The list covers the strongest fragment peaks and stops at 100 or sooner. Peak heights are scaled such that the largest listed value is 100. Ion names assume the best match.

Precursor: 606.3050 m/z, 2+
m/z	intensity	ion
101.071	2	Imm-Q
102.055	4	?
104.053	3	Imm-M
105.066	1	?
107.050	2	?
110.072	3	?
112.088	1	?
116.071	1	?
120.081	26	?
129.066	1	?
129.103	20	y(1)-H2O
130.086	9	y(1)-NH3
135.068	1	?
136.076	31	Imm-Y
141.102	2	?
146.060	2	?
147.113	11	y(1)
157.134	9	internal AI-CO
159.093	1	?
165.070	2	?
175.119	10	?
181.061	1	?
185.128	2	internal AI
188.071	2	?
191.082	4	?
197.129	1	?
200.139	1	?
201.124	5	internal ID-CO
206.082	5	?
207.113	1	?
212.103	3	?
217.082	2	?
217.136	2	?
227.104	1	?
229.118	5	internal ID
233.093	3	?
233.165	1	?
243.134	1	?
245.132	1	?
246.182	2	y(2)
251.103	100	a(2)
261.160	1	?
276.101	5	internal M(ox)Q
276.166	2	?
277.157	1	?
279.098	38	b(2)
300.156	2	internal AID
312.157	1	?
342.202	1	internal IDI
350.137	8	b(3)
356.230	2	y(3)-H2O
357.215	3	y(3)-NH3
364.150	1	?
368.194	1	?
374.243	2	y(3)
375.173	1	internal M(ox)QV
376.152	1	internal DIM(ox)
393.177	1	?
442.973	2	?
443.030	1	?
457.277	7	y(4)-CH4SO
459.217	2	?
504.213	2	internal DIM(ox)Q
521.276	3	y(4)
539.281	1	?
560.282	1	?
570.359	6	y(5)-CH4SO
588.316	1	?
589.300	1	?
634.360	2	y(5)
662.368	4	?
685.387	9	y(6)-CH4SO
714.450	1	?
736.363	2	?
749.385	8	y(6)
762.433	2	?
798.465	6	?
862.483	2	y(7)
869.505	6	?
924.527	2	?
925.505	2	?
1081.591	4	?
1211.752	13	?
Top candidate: DYAIDIM(ox)QVK
Estimated probability: 0.99
Not ruled out: nothing close
Modified residues: oxidation on M7
Formula: C53H86N12O18S
Calculated monoisotopic mass: 1210.5904 Da
Share of listed intensity explained: 67%
Backbone bonds with an ion: 8 of 9
Protein: CheR methyltransferase, SAM binding domain protein (cheR, A0A0B7GXL6)
Observed mass: 1210.595 Da
Order not fixed by the main ion series: D1-Y2

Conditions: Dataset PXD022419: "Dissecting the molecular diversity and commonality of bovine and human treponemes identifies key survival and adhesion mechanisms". Sample details: material: cell pellet. Protease used: trypsin. Tandem mass spectra were obtained on Q Exactive.